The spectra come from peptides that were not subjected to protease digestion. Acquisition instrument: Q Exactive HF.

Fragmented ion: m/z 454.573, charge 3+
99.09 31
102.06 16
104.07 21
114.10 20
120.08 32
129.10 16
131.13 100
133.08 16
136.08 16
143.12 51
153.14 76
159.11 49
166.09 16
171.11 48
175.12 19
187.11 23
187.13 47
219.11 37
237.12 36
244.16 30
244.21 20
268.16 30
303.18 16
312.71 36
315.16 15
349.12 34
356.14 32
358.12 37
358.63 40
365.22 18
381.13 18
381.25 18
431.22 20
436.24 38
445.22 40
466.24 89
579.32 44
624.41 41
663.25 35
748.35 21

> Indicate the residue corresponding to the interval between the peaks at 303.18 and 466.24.
Difference 163.06, in line with tyrosine (Y) (residue mass 163.06).

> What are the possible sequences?
SVQPEELIYQR, probability 0.99

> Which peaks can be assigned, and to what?
mz,ion
175.12,y1
303.18,y2
466.24,y3
579.32,y4
187.11,b2
315.16,b3
159.11,a2
356.14,PEE internal
102.06,E immonium
136.08,Y immonium

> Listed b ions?
b2 and b3.